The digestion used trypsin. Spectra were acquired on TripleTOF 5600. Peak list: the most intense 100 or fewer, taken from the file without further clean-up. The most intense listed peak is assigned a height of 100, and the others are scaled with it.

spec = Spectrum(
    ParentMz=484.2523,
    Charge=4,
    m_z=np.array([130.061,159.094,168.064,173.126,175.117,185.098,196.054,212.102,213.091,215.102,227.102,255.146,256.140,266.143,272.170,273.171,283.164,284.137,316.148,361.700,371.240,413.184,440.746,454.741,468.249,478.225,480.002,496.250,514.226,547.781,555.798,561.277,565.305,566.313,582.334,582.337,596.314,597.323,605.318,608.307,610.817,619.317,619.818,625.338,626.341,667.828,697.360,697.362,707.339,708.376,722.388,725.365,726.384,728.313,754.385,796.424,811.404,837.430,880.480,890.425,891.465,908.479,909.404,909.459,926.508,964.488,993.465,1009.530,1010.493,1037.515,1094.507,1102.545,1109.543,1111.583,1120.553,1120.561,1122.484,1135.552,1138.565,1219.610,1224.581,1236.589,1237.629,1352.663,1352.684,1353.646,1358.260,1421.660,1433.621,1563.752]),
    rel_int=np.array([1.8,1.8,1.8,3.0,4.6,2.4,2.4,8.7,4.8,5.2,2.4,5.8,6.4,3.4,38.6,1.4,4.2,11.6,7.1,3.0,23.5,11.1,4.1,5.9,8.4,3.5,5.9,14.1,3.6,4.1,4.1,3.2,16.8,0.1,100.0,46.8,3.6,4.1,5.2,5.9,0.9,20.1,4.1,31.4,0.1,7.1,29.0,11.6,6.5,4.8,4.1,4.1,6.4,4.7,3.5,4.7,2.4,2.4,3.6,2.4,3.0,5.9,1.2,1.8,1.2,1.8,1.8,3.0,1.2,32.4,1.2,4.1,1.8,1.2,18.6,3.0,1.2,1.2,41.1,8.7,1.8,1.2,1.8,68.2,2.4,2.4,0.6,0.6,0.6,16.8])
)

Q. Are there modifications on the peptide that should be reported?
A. Negative.

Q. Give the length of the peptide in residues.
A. It has 16 residues.

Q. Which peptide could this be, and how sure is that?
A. KRNPEPWETVDPNVPR (confident, 99%)

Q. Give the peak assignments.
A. 159.094: immonium W, 175.117: y1, 212.102: int(NP), 215.102: int(VD), 227.102: int(PE), 255.146: y2-17, 272.170: y2, 273.171: y2+i, 284.137: int(PW), 316.148: int(TVD), 361.700: b6(2+), 371.240: y3, 413.184: int(EPW), 454.741: b7(2+), 468.249: y4-17, 480.002: precursor-17(4+), 514.226: int(PWET), 561.277: b9-17(2+), 565.305: y5-17, 566.313: y5-17+i, 582.337: y5, 608.307: b5-17, 610.817: b10-17(2+), 619.317: b10(2+), 619.818: b10(2+)+i, 625.338: b5, 626.341: b5+i, 667.828: b11-18(2+), 697.362: y6, 722.388: b6, 725.365: b12(2+), 796.424: y7, 880.480: a7, 908.479: b7, 1037.515: b8, 1120.553: b9-18, 1138.565: b9, 1219.610: b10-18, 1237.629: b10, 1352.663: b11, 1421.660: y12-17, 1563.752: b13

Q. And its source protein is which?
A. Normal mucosa of esophagus-specific gene 1 protein (A0A8D1GCT8), residues 89 to 104 (other genes whose proteins hold it: 3).